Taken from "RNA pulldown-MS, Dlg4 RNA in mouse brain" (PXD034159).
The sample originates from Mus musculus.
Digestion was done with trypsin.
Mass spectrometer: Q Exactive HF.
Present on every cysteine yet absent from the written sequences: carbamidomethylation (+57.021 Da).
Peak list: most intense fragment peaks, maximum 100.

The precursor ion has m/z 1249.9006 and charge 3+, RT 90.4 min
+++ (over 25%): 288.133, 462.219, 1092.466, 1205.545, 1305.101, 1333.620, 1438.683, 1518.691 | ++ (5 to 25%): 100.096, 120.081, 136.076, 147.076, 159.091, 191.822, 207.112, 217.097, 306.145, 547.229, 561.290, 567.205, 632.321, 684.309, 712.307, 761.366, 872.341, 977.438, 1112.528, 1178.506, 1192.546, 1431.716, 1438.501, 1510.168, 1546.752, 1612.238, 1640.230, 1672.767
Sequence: FSAYGWCPLGPQCPQSHDIDLIIDTDEAVAEDK
Certainty: confident, 99%
Precursor mass error: -1.8 ppm; Share of listed intensity explained: 87%; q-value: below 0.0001; Taxon: Mus musculus; Precursor neutral mass: 3746.680 Da; Order not shown by the fragments: F1-A3, G5-W6, P8-L9, P11-Q12, P14-I19, T25-D26, A30-K33
Peak labels:
ion	m/z
y4	462.219
y5	561.290
y6	632.321
y7	761.366
y9	977.438
y10	1092.466
y11	1205.545
y13	1431.716
y14	1546.752
y20^2+	1112.528
y21^2+	1192.546
y23^2+	1305.101
y24^2+	1333.620
y26^2+	1438.683
y27^2+	1518.691
y29^2+	1640.230
b3	306.145
b6	712.307
b7	872.341
y27-NH3^2+	1510.168
b2-H2O	217.097
b3-H2O	288.133
a2	207.112
a6	684.309
imm F	120.081
imm Y	136.076
imm W	159.091